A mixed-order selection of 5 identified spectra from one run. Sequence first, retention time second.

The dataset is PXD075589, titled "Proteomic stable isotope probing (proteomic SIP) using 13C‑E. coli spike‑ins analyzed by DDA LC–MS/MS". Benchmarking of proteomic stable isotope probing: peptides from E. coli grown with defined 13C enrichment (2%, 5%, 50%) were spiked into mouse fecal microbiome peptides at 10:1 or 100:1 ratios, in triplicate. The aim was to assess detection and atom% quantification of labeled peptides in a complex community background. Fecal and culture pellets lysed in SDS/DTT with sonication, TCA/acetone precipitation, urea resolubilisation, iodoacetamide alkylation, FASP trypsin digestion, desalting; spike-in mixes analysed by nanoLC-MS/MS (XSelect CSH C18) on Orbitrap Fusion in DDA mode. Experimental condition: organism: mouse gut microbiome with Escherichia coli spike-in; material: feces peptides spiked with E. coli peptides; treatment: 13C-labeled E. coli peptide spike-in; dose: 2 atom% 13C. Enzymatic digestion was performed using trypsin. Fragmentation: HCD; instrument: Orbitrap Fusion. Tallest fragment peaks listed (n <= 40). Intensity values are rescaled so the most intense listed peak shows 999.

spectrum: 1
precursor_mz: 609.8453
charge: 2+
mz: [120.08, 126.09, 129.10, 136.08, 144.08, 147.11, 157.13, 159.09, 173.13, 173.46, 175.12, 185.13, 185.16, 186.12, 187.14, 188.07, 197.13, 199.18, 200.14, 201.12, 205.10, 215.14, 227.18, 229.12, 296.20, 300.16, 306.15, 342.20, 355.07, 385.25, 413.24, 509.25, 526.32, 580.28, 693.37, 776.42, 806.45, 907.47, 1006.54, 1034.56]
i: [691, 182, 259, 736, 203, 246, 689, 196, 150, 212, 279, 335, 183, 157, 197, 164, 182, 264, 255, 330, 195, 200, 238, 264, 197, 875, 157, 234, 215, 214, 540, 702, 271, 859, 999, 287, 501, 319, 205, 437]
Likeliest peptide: AIDLLLAGYGGR
Confidence: very strong
Assigned peaks: 136.08: imm Y, 157.13: a2, 175.12: y1, 185.13: b2, 199.18: int(LL-CO), 201.12: int(ID-CO), 227.18: int(LL), 229.12: int(ID), 300.16: b3, 342.20: int(IDL), 385.25: a4, 413.24: b4, 509.25: y5, 526.32: b5, 580.28: y6, 693.37: y7, 806.45: y8, 1034.56: y10
RT: 58.5 min

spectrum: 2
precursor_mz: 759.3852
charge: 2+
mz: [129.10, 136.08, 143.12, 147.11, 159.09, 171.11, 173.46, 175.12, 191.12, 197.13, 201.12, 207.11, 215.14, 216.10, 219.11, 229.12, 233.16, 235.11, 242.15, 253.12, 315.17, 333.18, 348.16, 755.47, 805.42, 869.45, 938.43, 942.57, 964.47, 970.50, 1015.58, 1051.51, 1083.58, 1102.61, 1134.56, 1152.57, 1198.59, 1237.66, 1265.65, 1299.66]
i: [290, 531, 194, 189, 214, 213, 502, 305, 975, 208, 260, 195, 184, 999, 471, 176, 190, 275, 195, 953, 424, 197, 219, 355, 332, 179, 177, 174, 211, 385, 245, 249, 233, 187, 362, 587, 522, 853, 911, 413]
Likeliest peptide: AFTDLTRPYSIFS
Confidence: very strong
Assigned peaks: 136.08: imm Y, 191.12: a2, 197.13: int(LT-H2O), 201.12: int(SI), 215.14: int(LT), 219.11: b2, 229.12: int(DL), 235.11: y2-H2O, 253.12: y2, 348.16: int(PYS), 805.42: b7, 869.45: y7, 970.50: y8, 1083.58: y9, 1134.56: b10-H2O, 1152.57: b10, 1237.66: a11, 1265.65: b11, 1299.66: y11
RT: 71.4 min

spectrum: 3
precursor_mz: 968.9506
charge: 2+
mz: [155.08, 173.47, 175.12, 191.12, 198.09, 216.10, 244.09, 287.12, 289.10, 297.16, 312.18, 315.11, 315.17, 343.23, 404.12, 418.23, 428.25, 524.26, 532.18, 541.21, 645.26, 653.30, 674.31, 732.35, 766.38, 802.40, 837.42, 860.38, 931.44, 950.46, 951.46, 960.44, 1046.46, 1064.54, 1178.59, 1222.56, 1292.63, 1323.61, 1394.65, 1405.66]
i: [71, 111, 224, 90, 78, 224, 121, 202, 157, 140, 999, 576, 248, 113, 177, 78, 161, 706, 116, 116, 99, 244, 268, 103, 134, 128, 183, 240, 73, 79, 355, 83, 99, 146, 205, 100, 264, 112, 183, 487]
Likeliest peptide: NEC(cam)QLNNLNALEPDHR
Confidence: very strong
Assigned peaks: 175.12: y1, 216.10: a2, 244.09: b2, 289.10: int(C(cam)Q), 312.18: y2, 404.12: b3, 524.26: y4, 532.18: b4, 645.26: b5, 653.30: y5, 766.38: y6, 837.42: y7, 951.46: y8, 960.44: p-NH3²⁺, 1064.54: y9, 1178.59: y10, 1292.63: y11
RT: 35.7 min

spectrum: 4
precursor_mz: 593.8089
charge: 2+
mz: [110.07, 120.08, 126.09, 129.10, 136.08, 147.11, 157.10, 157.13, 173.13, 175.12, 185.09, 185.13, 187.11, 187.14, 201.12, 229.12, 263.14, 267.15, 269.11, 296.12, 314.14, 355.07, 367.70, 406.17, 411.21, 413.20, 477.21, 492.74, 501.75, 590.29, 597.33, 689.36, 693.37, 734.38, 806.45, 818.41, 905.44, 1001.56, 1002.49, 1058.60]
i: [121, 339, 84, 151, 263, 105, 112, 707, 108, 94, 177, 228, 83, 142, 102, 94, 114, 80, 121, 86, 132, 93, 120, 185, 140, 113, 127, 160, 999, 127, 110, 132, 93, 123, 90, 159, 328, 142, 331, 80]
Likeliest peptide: AIPSEVLAHSY
Confidence: very strong
Assigned peaks: 110.07: imm H, 136.08: imm Y, 157.10: int(PS-CO), 157.13: a2, 185.09: int(PS), 185.13: b2, 201.12: int(EV-CO), 229.12: int(EV), 269.11: y2, 296.12: int(PSE-H2O), 314.14: int(PSE), 406.17: y3, 413.20: int(PSEV), 477.21: y4, 492.74: y9-H2O²⁺, 501.75: y9²⁺, 590.29: y5, 597.33: b6, 689.36: y6, 818.41: y7, 905.44: y8, 1002.49: y9
RT: 40.3 min

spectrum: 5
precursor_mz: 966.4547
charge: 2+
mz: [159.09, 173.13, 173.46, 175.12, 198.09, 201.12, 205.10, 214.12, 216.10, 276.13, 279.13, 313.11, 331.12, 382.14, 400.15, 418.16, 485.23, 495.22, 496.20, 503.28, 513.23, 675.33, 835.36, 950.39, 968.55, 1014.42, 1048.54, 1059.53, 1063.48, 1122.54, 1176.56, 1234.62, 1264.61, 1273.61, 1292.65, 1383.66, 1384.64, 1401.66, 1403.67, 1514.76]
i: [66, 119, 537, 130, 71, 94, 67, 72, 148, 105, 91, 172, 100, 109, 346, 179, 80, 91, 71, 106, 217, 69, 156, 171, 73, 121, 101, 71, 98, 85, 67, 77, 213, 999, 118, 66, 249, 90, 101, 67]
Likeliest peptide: DSQSLQPLLDC(cam)GDNEIK
Confidence: very strong
Assigned peaks: 173.13: int(SL-CO), 198.09: int(SQ-H2O), 201.12: int(SL), 216.10: int(SQ), 313.11: b3-H2O, 331.12: b3, 400.15: b4-H2O, 418.16: b4, 503.28: y4, 513.23: b5-H2O, 675.33: y6, 835.36: y7, 950.39: y8, 1063.48: y9, 1176.56: y10, 1273.61: y11, 1383.66: y12-H2O, 1384.64: y12-NH3, 1401.66: y12, 1514.76: y13
RT: 52.3 min